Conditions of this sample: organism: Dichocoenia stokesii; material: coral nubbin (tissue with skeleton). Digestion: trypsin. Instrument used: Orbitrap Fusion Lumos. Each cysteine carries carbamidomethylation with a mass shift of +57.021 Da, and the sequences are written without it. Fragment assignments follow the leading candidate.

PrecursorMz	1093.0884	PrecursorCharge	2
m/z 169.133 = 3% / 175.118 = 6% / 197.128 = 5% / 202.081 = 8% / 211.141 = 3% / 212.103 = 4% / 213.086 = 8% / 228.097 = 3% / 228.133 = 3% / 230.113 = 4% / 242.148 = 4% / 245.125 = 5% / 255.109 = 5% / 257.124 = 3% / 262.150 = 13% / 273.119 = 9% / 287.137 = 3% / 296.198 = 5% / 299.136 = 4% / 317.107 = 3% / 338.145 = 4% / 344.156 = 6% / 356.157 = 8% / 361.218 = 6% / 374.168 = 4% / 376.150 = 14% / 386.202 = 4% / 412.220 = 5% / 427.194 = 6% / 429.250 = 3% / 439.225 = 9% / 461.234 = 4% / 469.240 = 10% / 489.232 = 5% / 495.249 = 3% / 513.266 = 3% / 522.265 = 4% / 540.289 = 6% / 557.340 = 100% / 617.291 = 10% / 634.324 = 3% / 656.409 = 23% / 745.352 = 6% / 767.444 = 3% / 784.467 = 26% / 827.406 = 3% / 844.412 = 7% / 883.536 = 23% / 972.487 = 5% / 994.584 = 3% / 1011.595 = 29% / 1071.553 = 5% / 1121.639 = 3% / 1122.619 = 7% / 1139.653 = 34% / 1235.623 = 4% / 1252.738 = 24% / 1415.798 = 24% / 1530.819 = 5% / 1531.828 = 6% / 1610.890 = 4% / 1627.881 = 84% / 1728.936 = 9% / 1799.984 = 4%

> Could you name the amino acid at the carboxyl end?
R (arginine).

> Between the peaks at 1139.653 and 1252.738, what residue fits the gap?
The spacing of 113.085 matches leucine or isoleucine (L/I), whose residue mass is 113.084.

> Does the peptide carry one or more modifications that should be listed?
No reportable modification.

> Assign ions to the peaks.
mz,ion
175.118,y1 +R
262.150,y2 +S
361.218,y3 +V
557.340,y5 +PV
656.409,y6 +V
784.467,y7 +Q
883.536,y8 +V
1011.595,y9 +Q
1139.653,y10 +Q
1252.738,y11 +L
1415.798,y12 +Y
1530.819,y13 +D
1627.881,y14 +P
1728.936,y15 +T
386.202,b5
245.125,y2-17
767.444,y7-17
1121.639,y10-18
1122.619,y10-17
439.225,b6-18
169.133,VP-28 internal
197.128,VP internal
202.081,SGG internal
212.103,GAT-18 internal
213.086,PD internal
228.133,QV internal
230.113,GAT internal
242.148,LQ internal
257.124,QQ internal
273.119,ASGG internal
287.137,GGAT internal
296.198,VPV internal
376.150,PDY internal
489.232,PDYL internal
617.291,PDYLQ internal
745.352,PDYLQQ internal
1531.828,y13 isotope

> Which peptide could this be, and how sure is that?
  LASGGATPDYLQQVQVPVVSR: high, 99%

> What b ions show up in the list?
b5.

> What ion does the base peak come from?
Peak m/z 557.340 -> y5: the last 5 residues (PVVSR), charge 1+.

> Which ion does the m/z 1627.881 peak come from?
m/z 1627.881: y14, the last 14 residues (PDYLQQVQVPVVSR), charge 1+.

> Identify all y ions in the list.
y1, y2, y3, y5, y6, y7, y8, y9, y10, y11, y12, y13, y14 and y15.